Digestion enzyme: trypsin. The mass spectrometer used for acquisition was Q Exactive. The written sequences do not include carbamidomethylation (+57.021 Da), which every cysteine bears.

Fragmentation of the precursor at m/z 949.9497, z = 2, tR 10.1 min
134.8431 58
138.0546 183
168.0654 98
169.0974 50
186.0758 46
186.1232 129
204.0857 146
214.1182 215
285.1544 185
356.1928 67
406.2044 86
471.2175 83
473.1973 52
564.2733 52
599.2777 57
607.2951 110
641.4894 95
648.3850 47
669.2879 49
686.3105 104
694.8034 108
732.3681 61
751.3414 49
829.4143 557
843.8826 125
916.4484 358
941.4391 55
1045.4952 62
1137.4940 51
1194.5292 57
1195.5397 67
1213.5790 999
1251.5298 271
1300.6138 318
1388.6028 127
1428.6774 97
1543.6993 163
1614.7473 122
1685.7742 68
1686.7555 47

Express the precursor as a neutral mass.
1897.885 Da, found by subtracting 1.00728 from the m/z and multiplying the difference by 2.

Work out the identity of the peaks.
1213.58 = y(13), 829.41 = y(9), 916.45 = y(10), 1300.61 = y(14), 214.12 = b(2), 285.15 = b(3), 1543.70 = y(16), 186.12 = a(2), 1614.75 = y(17), 607.30 = y(13)^2+, 686.31 = b(7), 1428.68 = y(15), 406.20 = y(4), 471.22 = b(5), 1685.77 = y(18), 356.19 = b(4), 1045.50 = y(11), 732.37 = y(8), 599.28 = b(6), 941.44 = prec-17^2+, 564.27 = y(6), 169.10 = int PA, 669.29 = b(7)-17

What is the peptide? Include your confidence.
NVAADQSPAESPPASASGSR [0.99]

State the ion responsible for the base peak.
The m/z 1213.5790 peak is y(13), meaning the last 13 residues (PAESPPASASGSR), charge 1+.